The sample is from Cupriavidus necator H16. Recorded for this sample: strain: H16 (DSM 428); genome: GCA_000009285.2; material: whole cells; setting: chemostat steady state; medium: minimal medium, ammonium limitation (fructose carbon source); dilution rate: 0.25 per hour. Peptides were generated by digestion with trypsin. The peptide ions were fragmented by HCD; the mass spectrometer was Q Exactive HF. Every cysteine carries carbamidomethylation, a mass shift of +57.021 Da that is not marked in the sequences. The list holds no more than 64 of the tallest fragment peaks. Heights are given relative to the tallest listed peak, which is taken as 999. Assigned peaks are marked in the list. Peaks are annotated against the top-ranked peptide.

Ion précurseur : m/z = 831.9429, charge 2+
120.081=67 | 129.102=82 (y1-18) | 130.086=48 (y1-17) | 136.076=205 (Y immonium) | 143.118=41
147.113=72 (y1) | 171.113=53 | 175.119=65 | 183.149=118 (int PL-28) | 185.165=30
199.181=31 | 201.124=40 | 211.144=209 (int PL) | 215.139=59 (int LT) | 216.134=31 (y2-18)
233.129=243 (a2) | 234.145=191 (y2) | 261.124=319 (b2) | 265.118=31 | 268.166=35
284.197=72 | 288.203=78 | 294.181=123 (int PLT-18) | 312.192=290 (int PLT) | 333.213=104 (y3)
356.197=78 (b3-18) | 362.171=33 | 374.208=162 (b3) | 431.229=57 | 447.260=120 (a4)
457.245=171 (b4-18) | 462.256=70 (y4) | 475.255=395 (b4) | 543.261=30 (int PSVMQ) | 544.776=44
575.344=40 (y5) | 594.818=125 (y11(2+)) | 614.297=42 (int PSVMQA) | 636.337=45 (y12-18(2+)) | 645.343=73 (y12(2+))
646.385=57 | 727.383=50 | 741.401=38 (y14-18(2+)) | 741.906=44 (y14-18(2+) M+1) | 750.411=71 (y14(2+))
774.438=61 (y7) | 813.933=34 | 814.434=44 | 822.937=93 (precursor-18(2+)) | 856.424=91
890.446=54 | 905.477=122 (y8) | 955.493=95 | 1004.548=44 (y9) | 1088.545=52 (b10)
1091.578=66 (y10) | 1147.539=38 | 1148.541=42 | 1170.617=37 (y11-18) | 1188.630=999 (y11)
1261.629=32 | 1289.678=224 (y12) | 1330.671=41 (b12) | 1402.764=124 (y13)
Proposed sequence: YPLTPSVMQALEVSK 99%
Mods: none
Error: +0.8 ppm
Intensity explained: 82%
Cleavages seen: 13 of 14
Source protein: Tyrosine--tRNA ligase (tyrS, Q0KED1)
Protein positions: 12-26
Species: Cupriavidus necator
Measured neutral mass: 1661.871 Da
Stretches of unproven order: Q9-A10